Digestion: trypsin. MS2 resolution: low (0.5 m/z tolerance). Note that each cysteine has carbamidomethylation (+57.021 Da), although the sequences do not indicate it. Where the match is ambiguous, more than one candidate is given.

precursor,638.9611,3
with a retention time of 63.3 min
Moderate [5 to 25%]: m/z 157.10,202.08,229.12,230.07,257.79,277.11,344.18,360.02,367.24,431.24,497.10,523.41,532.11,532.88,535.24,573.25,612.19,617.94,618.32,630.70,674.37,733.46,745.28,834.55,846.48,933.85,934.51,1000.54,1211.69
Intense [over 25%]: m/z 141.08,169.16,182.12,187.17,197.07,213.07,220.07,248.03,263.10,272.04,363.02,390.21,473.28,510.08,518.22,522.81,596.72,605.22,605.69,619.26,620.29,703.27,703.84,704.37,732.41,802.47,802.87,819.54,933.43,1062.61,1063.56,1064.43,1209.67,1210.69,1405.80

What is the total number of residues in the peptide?
16 amino acid residues.

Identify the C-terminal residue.
Arginine (R).

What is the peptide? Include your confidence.
SCDM[Oxidation]PVFENSITKNTR (confidence 0.99)

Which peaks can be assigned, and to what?
b3 363.02
y5 619.26
y12++ 703.84
y10 1209.67
y10 M+1 1210.69
y7 819.54
y8 933.43
b2 248.03
y10++ 605.69
y6 732.41
y9 1062.61
b4 510.08
y4 518.22
y5 M+1 620.29
a2 220.07
y12 1405.80
y9 M+1 1063.56
y3 390.21
y9-H2O++ 522.81
y7-NH3 802.47
y10-NH3++ or y10-H2O++ 596.72
y6 M+1 733.46
y9++ 532.11
y1-H2O 157.10
y14++ 834.55

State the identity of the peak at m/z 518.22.
The ion observed at m/z 518.22 is y4. It represents the last 4 residues (KNTR), charge 1+.

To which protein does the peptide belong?
Complement factor H (Cfh, P06909), residues 508 to 523; the same sequence is also encoded elsewhere (other genes: 1).